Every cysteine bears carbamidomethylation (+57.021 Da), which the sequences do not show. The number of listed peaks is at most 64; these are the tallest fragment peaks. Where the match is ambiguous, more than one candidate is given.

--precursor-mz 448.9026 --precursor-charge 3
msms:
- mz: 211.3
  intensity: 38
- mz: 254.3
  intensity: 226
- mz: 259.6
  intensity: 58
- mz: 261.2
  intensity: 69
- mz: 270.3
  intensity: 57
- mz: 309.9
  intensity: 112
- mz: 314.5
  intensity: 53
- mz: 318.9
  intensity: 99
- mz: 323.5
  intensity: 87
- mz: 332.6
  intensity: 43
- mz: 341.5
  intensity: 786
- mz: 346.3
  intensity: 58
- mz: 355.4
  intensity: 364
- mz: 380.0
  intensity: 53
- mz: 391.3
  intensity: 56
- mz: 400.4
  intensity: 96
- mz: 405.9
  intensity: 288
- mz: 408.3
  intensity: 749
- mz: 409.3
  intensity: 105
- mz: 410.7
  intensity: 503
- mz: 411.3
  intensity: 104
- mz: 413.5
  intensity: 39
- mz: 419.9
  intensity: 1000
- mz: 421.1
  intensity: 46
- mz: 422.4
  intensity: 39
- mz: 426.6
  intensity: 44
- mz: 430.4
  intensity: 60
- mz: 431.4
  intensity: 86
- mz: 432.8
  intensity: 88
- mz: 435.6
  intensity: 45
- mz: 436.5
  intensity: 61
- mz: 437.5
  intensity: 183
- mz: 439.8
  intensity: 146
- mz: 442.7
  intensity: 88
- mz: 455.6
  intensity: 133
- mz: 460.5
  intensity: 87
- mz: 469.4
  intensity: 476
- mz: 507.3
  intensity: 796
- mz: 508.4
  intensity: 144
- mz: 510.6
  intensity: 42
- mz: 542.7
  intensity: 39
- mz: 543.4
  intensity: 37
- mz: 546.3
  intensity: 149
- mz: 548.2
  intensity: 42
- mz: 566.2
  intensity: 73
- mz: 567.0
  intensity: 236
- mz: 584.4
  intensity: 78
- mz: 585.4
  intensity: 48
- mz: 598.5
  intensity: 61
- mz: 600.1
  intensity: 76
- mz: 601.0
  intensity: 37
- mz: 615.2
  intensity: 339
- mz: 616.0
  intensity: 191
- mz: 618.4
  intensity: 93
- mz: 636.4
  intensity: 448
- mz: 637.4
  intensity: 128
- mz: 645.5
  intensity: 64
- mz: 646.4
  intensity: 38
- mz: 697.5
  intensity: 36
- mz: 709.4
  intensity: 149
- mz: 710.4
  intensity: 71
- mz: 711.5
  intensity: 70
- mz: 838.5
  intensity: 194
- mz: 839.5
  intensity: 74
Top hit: LREFYEVFNK
Posterior probability: 0.99
Close rivals: none
Modified residues: none
Calculated monoisotopic mass: 1343.6874 Da
Precursor error: -1.1 ppm
Bond coverage: 6 of 9
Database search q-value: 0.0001
Protein: W2 domain-containing protein (A0A8W8N441)
Species: Magallana gigas
Order taken from the database: L1-R2, E3-F4, N9-K10
Fragment matches: 261.2 -> y2, 408.3 -> y3, 507.3 -> y4, 254.3 -> y4 2+, 636.4 -> y5, 318.9 -> y5 2+, 400.4 -> y6 2+, 270.3 -> b2, 546.3 -> b4, 709.4 -> b5, 355.4 -> b5 2+, 838.5 -> b6, 419.9 -> b6 2+, 469.4 -> b7 2+, 618.4 -> y5-H2O, 309.9 -> y5-H2O 2+, 460.5 -> b7-H2O 2+, 409.3 -> y3 13C, 508.4 -> y4 13C, 637.4 -> y5 13C, 710.4 -> b5 13C, 839.5 -> b6 13C

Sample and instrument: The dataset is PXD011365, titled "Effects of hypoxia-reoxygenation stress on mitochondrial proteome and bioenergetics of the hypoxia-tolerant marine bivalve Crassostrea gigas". The biological source of the sample is Magallana gigas. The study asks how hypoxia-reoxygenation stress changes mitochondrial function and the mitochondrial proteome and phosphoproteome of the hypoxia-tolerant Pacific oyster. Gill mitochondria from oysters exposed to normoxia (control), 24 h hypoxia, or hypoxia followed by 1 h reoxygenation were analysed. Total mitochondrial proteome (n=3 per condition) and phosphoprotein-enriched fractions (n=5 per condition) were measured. Recorded for this sample: material: gill mitochondria; extract: phosphoprotein-enriched mitochondrial proteins. Proteolysis: trypsin. Low-resolution MS/MS; allow 0.5 m/z on fragment masses.